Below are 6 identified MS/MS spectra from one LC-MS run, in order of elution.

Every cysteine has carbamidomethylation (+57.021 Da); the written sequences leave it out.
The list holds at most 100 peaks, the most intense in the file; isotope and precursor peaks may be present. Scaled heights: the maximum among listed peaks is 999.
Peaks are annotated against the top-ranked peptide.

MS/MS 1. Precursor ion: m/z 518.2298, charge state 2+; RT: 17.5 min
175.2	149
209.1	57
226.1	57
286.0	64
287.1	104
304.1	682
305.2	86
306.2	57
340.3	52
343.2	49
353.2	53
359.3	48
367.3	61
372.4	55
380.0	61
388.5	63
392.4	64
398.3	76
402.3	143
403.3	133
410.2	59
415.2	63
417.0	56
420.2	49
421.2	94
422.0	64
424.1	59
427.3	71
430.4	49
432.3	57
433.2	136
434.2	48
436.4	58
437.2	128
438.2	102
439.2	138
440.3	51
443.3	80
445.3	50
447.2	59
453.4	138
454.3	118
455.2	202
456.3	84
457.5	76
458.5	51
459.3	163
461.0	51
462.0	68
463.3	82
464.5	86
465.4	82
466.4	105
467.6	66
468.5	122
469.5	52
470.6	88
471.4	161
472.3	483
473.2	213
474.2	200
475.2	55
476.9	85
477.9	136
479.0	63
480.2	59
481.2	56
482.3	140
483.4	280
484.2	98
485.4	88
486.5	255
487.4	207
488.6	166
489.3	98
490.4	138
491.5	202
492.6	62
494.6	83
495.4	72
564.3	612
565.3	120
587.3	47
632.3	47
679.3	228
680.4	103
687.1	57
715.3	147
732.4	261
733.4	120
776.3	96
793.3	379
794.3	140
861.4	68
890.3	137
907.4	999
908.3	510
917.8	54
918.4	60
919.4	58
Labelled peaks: 175.2 [y1], 304.1 [y2], 433.2 [y3], 564.3 [y4], 679.3 [y5], 793.3 [y6], 907.4 [y7], 472.3 [b4], 732.4 [b6], 861.4 [b7], 287.1 [y2-NH3], 415.2 [y3-H2O], 776.3 [y6-NH3], 890.3 [y7-NH3], 226.1 [b2-NH3], 455.2 [b4-NH3], 715.3 [b6-NH3], 434.2 [y3 isotope], 456.3 [b4-NH3 isotope], 565.3 [y4 isotope], 680.4 [y5 isotope], 733.4 [b6 isotope], 794.3 [y6 isotope], 908.3 [y7 isotope]
What it could be: {"KNNDMEER": "99%"}
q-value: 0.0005
From protein: C2 domain-containing protein (TCDM_11424, V5B4V3)

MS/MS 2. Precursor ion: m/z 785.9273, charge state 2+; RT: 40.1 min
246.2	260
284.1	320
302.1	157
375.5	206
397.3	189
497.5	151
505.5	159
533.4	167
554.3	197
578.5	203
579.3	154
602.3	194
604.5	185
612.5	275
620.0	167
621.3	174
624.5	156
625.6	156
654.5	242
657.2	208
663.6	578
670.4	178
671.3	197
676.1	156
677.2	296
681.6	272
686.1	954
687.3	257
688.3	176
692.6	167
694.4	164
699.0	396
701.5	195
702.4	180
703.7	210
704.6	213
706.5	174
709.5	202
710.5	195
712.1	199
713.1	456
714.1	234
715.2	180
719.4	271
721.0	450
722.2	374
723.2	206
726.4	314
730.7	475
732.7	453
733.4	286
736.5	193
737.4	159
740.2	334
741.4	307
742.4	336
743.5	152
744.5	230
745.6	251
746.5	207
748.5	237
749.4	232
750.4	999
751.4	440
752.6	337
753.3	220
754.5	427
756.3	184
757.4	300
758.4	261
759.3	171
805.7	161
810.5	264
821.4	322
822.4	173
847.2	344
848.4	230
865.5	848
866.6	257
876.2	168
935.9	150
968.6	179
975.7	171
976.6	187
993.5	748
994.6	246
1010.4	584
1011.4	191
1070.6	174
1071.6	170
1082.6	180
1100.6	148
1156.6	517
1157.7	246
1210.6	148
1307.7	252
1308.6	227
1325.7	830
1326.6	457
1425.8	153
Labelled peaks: 246.2 [y2], 750.4 [y6], 865.5 [y7], 993.5 [y8], 497.5 [y8++], 1156.6 [y9], 686.1 [y11++], 742.4 [y12++], 302.1 [b3], 706.5 [b6], 821.4 [b7], 968.6 [b8], 1082.6 [b9], 1210.6 [b10], 1325.7 [b11], 663.6 [b11++], 713.1 [b12++], 284.1 [b3-H2O], 397.3 [b4-H2O], 1307.7 [b11-H2O], 733.4 [y6-NH3 or y12-H2O++], 751.4 [y6 isotope], 822.4 [b7 isotope], 866.6 [y7 isotope], 994.6 [y8 isotope], 1157.7 [y9 isotope], 1326.6 [b11 isotope]
What it could be: {"SLTLYKDFNKDVK": "99%"}
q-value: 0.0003

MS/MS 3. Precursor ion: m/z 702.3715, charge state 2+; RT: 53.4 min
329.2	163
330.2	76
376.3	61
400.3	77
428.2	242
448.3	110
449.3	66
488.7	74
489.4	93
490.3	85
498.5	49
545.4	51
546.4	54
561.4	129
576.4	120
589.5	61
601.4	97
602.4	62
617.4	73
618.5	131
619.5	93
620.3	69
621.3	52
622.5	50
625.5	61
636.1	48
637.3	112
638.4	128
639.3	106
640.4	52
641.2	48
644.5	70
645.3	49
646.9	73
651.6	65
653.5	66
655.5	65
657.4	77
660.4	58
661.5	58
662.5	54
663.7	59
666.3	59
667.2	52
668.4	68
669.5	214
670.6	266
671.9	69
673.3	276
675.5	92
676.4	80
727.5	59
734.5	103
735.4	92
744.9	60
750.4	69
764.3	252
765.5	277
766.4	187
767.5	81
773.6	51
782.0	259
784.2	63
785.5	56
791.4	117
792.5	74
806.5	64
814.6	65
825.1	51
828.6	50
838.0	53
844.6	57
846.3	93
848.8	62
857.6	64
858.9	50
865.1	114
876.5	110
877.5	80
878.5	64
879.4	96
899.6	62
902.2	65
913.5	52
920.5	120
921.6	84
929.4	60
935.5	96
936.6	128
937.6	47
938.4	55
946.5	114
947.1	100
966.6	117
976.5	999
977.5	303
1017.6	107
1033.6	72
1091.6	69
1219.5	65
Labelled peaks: 448.3 [y4], 561.4 [y5], 791.4 [y7], 920.5 [y8], 1033.6 [y9], 673.3 [y6-NH3], 773.6 [y7-H2O], 938.4 [b9-H2O], 792.5 [y7 isotope], 921.6 [y8 isotope]
What it could be: {"AIGELETELSSVR": "90%"}
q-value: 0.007

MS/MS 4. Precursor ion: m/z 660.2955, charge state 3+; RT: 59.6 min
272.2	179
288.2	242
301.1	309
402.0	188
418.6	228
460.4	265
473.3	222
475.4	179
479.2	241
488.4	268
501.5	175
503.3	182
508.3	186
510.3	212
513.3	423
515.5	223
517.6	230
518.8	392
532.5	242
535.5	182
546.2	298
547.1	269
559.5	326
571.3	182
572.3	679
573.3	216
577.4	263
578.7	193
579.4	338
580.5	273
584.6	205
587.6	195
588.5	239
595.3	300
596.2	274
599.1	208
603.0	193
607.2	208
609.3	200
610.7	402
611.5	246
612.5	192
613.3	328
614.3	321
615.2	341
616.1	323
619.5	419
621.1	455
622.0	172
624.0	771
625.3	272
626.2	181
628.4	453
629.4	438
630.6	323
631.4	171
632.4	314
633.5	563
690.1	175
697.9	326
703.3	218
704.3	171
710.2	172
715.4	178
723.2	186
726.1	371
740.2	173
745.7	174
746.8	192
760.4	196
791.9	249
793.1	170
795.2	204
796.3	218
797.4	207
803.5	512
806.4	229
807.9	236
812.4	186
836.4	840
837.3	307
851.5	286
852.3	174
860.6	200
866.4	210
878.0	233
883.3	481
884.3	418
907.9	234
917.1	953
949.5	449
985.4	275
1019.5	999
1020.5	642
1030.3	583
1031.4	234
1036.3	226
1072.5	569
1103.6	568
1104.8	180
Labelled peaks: 460.4 [y4], 836.4 [y7], 949.5 [y8], 475.4 [y8++], 584.6 [y10++], 812.4 [b6], 883.3 [b7], 1030.3 [b8], 572.3 [b9++], 760.4 [b12++], 860.6 [b14++], 917.1 [b15++], 571.3 [y5-H2O], 837.3 [y7 isotope], 1031.4 [b8 isotope]
What it could be: {"MCNQYDAFLCSESIIK": "90%"}
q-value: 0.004

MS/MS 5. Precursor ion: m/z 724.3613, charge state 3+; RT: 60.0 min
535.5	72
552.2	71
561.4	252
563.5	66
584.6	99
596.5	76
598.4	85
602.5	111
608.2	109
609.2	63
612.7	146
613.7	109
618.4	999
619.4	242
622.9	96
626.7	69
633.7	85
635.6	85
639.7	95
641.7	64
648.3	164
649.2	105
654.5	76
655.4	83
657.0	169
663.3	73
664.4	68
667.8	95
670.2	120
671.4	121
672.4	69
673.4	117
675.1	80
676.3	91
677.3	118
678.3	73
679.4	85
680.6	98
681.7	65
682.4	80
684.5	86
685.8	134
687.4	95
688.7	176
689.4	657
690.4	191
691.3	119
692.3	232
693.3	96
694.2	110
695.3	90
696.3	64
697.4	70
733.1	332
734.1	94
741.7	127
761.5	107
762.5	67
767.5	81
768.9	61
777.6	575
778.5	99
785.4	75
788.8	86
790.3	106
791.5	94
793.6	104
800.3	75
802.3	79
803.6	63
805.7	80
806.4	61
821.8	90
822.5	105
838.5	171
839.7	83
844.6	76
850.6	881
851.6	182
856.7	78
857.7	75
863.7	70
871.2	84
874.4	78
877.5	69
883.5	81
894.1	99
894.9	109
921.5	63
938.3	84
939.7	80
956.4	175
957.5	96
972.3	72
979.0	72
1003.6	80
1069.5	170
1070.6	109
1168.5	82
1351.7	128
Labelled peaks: 561.4 [y5], 618.4 [y6], 689.4 [y7], 1003.6 [y11], 956.4 [b8], 1069.5 [b9], 1168.5 [b10], 777.6 [b15++], 671.4 [y7-H2O], 785.4 [y8-NH3], 1351.7 [b13-H2O], 733.1 [b14-H2O++], 619.4 [y6 isotope], 690.4 [y7 isotope], 957.5 [b8 isotope], 1070.6 [b9 isotope]
What it could be: {"TNYDYDAIIVGGSIAGPVM[Oxidation]AK": "99%"}
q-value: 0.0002
From protein: Squalene monooxygenase (TCDM_04105, V5BRL1)

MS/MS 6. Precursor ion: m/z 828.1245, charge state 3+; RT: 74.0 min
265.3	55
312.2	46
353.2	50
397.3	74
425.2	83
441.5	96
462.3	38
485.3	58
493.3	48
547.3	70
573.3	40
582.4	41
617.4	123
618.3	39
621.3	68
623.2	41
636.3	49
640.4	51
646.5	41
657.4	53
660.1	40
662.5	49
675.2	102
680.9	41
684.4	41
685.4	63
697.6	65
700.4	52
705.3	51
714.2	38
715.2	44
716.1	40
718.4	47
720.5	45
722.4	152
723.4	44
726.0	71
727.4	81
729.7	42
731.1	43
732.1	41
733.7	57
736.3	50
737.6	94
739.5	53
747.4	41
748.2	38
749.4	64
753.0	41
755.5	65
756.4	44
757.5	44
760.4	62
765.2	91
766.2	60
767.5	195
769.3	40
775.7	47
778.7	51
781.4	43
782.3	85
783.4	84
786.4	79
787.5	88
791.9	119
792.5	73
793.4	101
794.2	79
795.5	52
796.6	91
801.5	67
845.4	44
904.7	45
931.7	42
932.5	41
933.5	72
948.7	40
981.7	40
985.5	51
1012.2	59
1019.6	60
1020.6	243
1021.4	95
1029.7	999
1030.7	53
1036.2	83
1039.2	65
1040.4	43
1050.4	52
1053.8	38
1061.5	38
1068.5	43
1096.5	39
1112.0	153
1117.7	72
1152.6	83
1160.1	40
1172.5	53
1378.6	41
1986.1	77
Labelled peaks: 493.3 [y4], 621.3 [y5], 722.4 [y6], 793.4 [y7], 1019.6 [y9], 932.5 [y18++], 1029.7 [y20++], 312.2 [b3], 425.2 [b4], 948.7 [b10], 1112.0 [b22++], 705.3 [y6-NH3], 1020.6 [y20-H2O++], 675.2 [b14++ or y12++], 723.4 [y6 isotope]
What it could be: {"VVLLPPSGGQSVLTDLLATQMTNK": "90%"}
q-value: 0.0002
From protein: Band 7 domain-containing protein (TCDM_03041, V5BQ22)

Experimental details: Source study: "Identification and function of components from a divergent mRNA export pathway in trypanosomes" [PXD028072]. In terms of species, the sample is from Trypanosoma cruzi Dm28c. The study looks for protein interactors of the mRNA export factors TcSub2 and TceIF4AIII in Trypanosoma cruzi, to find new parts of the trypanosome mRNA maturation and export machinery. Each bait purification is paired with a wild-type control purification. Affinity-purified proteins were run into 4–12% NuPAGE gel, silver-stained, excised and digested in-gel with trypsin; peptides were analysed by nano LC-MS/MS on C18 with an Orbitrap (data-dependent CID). The proteins underwent trypsin digestion. The experiment used LTQ Orbitrap XL ETD as its mass spectrometer. MS2 resolution: low (0.5 m/z tolerance).